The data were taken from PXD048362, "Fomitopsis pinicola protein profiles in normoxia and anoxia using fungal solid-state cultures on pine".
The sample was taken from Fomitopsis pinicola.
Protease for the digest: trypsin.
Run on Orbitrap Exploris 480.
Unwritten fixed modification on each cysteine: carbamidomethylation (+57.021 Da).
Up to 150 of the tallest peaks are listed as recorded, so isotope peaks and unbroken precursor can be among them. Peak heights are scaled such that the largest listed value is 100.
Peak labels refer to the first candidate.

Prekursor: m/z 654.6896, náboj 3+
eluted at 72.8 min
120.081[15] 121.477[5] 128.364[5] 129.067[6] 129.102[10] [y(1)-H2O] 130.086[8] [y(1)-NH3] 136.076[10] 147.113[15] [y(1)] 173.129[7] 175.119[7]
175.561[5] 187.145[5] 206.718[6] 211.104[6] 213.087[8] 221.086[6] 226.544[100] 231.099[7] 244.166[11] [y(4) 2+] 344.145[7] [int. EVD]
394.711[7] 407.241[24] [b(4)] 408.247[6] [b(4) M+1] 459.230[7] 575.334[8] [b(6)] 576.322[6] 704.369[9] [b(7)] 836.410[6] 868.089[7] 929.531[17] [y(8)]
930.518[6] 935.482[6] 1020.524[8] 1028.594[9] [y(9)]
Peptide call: HVAVPAETEVDEVVQIVK [0.90]
Calculated monoisotopic mass: 1961.0470 Da; Precursor error: +0.0 ppm; Intensity explained: 33%; Backbone bonds with an ion: 7 of 17; Neutral mass: 1961.047 Da